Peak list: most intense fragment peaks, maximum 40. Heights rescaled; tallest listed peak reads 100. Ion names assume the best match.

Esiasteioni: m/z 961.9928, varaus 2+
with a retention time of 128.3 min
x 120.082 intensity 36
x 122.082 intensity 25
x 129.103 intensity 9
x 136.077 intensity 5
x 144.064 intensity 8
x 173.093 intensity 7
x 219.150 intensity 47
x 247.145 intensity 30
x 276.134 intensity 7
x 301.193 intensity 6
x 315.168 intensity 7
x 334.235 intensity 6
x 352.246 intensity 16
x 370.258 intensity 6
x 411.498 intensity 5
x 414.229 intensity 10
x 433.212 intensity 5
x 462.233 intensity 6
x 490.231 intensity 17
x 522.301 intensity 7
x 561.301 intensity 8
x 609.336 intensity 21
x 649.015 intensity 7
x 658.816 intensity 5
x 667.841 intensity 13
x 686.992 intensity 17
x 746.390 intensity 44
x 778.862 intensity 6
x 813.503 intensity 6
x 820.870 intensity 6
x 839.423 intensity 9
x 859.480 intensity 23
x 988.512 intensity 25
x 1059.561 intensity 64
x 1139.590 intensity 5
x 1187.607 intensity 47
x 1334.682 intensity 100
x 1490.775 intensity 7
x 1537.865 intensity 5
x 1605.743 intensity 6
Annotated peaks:
522.301  y4
609.336  y5 +S
746.390  y6 +H
859.480  y7 +L
988.512  y8 +E
1059.561  y9 +A
1187.607  y10 +Q
1334.682  y11 +F
667.841  y11^2+
1490.775  y13 +GV
247.145  b2 +FV
433.212  b4 +AD
490.231  b5 +G
219.150  a2
462.233  a5
276.134  internal FQ
120.082  immonium F
Match: FVADGVFQAELHSFLSR - 0.99
Modifications: none; Precursor mass error: +1.2 ppm; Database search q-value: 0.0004

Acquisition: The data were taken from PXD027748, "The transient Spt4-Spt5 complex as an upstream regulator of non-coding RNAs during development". The sample was sourced from Paramecium tetraurelia. Sample details: material: whole-cell extract; time: beginning of sexual cycle (meiosis); medium: WGP medium, then starved; extract: anti-FLAG immunoprecipitate. Peptides were generated by digestion with trypsin. Acquired on Q Exactive.